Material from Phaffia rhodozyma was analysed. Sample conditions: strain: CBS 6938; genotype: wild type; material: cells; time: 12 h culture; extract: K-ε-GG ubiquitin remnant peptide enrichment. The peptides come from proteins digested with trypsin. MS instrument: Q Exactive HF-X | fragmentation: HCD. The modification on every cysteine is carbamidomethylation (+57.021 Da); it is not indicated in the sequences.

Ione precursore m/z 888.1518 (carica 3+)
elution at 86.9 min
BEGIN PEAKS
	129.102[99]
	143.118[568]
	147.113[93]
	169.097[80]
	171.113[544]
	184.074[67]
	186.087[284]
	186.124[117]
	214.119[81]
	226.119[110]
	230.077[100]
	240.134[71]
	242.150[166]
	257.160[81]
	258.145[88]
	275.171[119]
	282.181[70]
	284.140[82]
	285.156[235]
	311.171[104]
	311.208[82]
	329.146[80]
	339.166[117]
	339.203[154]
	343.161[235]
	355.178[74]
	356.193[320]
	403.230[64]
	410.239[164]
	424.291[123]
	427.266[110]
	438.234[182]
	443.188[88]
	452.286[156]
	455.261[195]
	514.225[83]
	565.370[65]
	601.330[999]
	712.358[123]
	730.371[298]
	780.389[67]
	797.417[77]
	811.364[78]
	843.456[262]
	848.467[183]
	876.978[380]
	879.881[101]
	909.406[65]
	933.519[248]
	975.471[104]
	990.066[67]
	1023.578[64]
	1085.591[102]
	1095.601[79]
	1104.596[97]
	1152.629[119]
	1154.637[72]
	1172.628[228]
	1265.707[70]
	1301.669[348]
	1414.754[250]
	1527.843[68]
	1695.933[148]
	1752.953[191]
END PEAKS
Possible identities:
- AVANVNDILGPALIESK[+114.0429]LEPTQQK: 99%
Chemical formula: C116H196N32O39 | Share of listed intensity explained: 83% | Backbone bonds with an ion: 19 of 23 | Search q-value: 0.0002 | Order taken from the database: A1-V2, N6-D7, P11-A12, P20-T21
Fragment annotation:
129.102 y1-H2O
143.118 a2
147.113 y1
169.097 internal-PA
171.113 b2
186.087 internal-AN
186.124 internal-NV-CO
214.119 internal-NV
226.119 internal-GPA
230.077 internal-ND
242.150 b3
257.160 y2-H2O
258.145 y2-NH3
275.171 y2
282.181 internal-PAL
285.156 internal-VAN
329.146 internal-VND
339.166 b4-NH3
339.203 internal-LGPA
343.161 internal-NDI
356.193 b4
403.230 y3
427.266 a5
438.234 b5-NH3
443.188 internal-NVND
455.261 b5
601.330 y5
712.358 y6-H2O
730.371 y6
780.389 b8-NH3
797.417 b8
843.456 y7
848.467 y14^2
876.978 y15^2
933.519 y16^2
990.066 y17^2
1085.591 y8
1095.601 y19-H2O^2
1104.596 y19^2
1172.628 y9
1301.669 y10
1414.754 y11
1527.843 y12
1695.933 y14
1752.953 y15